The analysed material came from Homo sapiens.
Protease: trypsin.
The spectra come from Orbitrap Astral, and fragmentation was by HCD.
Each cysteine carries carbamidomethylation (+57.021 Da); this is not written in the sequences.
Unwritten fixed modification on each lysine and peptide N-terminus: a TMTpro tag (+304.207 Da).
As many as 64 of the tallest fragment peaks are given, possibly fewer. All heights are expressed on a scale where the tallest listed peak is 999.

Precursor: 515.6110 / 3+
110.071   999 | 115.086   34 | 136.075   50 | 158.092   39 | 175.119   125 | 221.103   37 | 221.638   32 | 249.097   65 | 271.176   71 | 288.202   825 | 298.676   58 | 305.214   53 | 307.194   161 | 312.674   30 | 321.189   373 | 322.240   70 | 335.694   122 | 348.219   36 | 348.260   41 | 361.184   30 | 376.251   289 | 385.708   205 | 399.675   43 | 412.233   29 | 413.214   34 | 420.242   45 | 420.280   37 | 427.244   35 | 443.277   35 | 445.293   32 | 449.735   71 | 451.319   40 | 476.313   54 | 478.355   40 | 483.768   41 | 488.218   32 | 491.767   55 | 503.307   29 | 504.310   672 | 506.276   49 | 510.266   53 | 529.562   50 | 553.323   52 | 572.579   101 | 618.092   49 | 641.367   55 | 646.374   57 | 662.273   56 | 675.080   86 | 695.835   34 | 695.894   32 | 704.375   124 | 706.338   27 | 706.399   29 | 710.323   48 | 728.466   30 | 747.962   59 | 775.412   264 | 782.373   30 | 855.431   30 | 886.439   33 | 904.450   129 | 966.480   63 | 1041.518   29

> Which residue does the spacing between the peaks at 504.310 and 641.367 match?
The residue mass of histidine (H) is 137.059, which matches the gap of 137.057.

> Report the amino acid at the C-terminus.
Arginine, symbol R.

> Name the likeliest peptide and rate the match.
AQHEAGLMDLR
Estimated probability: 0.99

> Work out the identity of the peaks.
110.071 Imm-H; 288.202 y2; 504.310 b2; 321.189 b3++; 376.251 b1; 775.412 y7; 385.708 b4++; 904.450 y8; 175.119 y1; 704.375 y6; 271.176 y2-NH3; 449.735 b6++; 641.367 b3; 476.313 a2; 305.214 intact tag; 506.276 b7++; 348.260 a1; 158.092 y1-NH3; 886.439 y8-H2O; 312.674 b3-NH3++; 1041.518 y9

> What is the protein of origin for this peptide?
Laminin subunit alpha-5 (LAMA5, O15230), residues 2375 to 2385.